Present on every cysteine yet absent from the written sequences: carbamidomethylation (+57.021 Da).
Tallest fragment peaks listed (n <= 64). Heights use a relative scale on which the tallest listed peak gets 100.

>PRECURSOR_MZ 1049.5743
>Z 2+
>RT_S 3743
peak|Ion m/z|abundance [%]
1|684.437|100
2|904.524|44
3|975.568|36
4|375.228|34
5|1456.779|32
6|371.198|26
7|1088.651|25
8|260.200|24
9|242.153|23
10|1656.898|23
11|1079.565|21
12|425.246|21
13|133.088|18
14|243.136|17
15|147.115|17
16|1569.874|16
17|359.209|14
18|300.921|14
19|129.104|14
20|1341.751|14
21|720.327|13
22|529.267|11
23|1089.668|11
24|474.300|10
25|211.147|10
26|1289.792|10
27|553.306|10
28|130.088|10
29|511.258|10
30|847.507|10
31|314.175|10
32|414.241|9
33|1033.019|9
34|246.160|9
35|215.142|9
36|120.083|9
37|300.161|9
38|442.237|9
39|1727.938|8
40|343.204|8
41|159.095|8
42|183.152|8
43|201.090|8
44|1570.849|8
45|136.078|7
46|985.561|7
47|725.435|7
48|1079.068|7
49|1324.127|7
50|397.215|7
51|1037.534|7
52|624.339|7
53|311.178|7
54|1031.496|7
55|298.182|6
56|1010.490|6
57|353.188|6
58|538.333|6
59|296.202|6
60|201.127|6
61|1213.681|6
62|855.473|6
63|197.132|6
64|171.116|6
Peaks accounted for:
147.115 y1
260.200 y2
375.228 y3
474.300 y4
684.437 y6
847.507 y7
904.524 y8
975.568 y9
1088.651 y10
1341.751 y13
1456.779 y14
1569.874 y15
1656.898 y16
1727.938 y17
242.153 b3
371.198 b4
442.237 b5
529.267 b6
1010.490 b11
129.104 y1-H2O
130.088 y1-NH3
855.473 y17-H2O²⁺
353.188 b4-H2O
511.258 b6-H2O
624.339 b7-H2O
343.204 a4
414.241 a5
171.116 int GL
183.152 int PL-CO
201.090 int EA
201.127 int SL
211.147 int PL
215.142 int LE-CO
243.136 int LE
300.161 int GLE
314.175 int LEA
425.246 int PLVD
538.333 int PLVDI
136.078 imm(Y)
Suggested sequence: AGLEASLDN[Ammonia-loss]GVLAGYPLVDIK, 70%
Neutral mass: 2097.134 Da

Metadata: Experimental condition: material: bacterial cells; medium: meat simulation medium; time: exponential growth phase. Proteins were proteolysed with trypsin. Fragment spectra were generated by HCD and measured on Q Exactive HF-X.